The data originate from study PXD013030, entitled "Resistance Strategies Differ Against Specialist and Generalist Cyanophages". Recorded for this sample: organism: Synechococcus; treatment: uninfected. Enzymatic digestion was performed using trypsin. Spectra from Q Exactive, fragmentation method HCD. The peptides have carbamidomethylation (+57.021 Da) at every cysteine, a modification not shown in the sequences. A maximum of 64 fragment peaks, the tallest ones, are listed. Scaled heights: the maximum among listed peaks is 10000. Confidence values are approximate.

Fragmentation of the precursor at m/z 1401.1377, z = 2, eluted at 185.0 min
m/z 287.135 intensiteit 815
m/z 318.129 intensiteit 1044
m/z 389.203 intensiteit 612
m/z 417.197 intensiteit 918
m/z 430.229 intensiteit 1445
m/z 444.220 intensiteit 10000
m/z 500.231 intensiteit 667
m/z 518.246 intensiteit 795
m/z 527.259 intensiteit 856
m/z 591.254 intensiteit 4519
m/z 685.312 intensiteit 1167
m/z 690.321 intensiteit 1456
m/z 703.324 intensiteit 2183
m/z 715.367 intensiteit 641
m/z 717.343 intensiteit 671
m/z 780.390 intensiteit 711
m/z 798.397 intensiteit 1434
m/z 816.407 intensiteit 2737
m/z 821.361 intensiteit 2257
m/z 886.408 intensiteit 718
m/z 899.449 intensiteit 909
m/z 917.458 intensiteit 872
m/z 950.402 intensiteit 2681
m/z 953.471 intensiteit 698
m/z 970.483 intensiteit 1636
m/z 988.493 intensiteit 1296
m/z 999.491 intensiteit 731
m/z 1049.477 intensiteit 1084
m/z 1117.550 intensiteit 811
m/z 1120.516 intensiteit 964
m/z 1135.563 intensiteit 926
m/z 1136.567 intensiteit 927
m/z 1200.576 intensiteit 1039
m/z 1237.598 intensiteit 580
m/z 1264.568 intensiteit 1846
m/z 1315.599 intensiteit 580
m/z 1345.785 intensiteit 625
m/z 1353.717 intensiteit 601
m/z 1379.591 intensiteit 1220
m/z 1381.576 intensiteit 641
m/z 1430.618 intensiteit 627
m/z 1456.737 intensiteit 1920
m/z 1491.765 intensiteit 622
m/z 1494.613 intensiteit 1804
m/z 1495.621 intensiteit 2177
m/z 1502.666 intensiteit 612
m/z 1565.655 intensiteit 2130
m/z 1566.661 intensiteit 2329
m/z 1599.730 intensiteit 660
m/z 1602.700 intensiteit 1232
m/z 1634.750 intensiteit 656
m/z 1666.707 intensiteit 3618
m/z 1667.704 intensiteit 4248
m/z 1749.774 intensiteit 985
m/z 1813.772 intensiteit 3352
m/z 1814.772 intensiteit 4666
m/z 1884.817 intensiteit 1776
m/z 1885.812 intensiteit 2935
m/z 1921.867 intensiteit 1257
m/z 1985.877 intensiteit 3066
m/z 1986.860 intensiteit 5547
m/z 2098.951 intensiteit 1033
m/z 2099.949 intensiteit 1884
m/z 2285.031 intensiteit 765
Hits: {"TTDVTGQITAFTADDGSAVEMVM(+15.99)PGDR": "confident, 99%"}
Modified residues: oxidation on M23
Formula: C115H185N31O46S2
Matched intensity: 82%
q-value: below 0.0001
Precursor neutral mass: 2800.261 Da
Residues whose order the peaks leave open: T1-D3, G6-Q7, G16-S17, P24-R27
Peaks accounted for: 287.135 [TGQ internal], 318.129 [b(3)], 389.203 [a(4)], 417.197 [b(4)], 444.220 [y(4)], 500.231 [b(5)-H2O], 518.246 [b(5)], 527.259 [y(5)-CH4SO], 591.254 [y(5)], 685.312 [b(7)-H2O], 690.321 [y(6)], 703.324 [b(7)], 798.397 [b(8)-H2O], 816.407 [b(8)], 821.361 [y(7)], 886.408 [y(8)-CH4SO], 899.449 [b(9)-H2O], 917.458 [b(9)], 950.402 [y(8)], 970.483 [b(10)-H2O], 988.493 [b(10)], 1049.477 [y(9)], 1117.550 [b(11)-H2O], 1120.516 [y(10)], 1135.563 [b(11)], 1136.567 [b(11) isotope], 1264.568 [y(12)], 1315.599 [y(13)-CH4SO], 1379.591 [y(13)], 1430.618 [y(14)-CH4SO], 1494.613 [y(14)], 1495.621 [y(14) isotope], 1565.655 [y(15)], 1566.661 [y(15) isotope], 1602.700 [y(16)-CH4SO], 1666.707 [y(16)], 1667.704 [y(16) isotope], 1749.774 [y(17)-CH4SO], 1813.772 [y(17)], 1814.772 [y(17) isotope], 1884.817 [y(18)], 1885.812 [y(18) isotope], 1921.867 [y(19)-CH4SO], 1985.877 [y(19)], 2098.951 [y(20)], 2099.949 [y(20) isotope]